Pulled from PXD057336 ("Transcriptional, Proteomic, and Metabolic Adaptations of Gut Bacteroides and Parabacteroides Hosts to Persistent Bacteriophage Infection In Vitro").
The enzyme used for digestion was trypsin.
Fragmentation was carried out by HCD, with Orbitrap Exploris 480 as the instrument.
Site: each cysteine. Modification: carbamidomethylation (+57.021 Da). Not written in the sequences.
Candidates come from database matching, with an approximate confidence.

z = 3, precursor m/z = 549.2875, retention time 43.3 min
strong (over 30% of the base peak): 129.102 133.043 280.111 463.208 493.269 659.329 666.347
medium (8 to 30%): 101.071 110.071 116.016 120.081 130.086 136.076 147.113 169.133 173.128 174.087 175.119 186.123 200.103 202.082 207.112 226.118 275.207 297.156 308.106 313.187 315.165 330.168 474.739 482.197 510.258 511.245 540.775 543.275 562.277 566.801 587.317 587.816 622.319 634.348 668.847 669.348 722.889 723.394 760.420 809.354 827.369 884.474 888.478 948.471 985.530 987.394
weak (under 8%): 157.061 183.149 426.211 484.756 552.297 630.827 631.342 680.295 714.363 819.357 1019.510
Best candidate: NSIAQIAPHYTM(+15.99)KR
Confidence in the match: confident
Mods: oxidation on M12; Calculated mass: 1644.8406 Da; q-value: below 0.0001; Precursor neutral mass: 1644.841 Da
Peak assignments: imm. Q 101.071 | imm. H 110.071 | imm. Y 136.076 | a2 174.087 | y1 175.119 | b2 202.082 | b3-H2O 297.156 | int. IAQ 313.187 | b3 315.165 | y6^2+ 426.211 | y7^2+ 474.739 | y8^2+ 510.258 | y9^2+ 566.801 | y10-NH3^2+ 622.319 | y10^2+ 630.827 | y11-CH4SO^2+ 634.348 | y11^2+ 666.347 | y5 714.363 | y12^2+ 722.889 | y12^2+ isotope 723.394 | y7-CH4SO 884.474 | y7 948.471 | y8 1019.510